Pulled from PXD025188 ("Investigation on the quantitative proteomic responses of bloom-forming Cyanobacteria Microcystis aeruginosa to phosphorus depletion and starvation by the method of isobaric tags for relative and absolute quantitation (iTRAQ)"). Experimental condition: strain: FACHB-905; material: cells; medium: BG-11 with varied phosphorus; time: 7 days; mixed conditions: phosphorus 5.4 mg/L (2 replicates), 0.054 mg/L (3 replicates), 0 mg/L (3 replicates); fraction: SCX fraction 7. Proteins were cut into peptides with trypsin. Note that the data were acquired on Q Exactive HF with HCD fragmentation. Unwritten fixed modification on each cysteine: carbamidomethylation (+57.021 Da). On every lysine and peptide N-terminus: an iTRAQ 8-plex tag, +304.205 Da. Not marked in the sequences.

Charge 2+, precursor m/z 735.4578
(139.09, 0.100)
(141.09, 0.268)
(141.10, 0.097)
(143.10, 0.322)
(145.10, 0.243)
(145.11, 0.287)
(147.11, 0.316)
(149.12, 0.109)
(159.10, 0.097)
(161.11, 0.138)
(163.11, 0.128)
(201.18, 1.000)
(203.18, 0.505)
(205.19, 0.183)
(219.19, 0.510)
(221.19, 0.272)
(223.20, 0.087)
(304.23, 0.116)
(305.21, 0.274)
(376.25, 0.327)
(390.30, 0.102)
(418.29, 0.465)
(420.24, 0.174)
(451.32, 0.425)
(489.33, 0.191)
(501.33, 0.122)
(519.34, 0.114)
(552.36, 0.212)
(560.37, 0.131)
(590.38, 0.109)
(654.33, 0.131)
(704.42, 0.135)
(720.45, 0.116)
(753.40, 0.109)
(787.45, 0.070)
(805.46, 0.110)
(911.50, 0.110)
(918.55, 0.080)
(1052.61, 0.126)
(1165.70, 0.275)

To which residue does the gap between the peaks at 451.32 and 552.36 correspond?
The observed gap, 101.04, agrees with the residue mass of threonine (T), 101.05.

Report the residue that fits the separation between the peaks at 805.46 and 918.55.
Taking the difference yields 113.09, in agreement with leucine or isoleucine (L/I), residue mass 113.08.

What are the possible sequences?
  LTANTITK (very strong, 99%)

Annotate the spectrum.
418.29 → b(1)
451.32 → y(1)
305.21 → tag ion
552.36 → y(2)
704.42 → b(4)
1052.61 → y(7)
501.33 → b(2)-H2O
519.34 → b(2)
805.46 → b(5)
590.38 → b(3)
390.30 → a(1)
918.55 → b(6)
787.45 → b(5)-H2O

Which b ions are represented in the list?
b1, b2, b3, b4, b5 and b6.

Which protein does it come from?
Nuclear transport factor 2 family protein (MAE_21730, B0JFZ0), residues 116 to 123.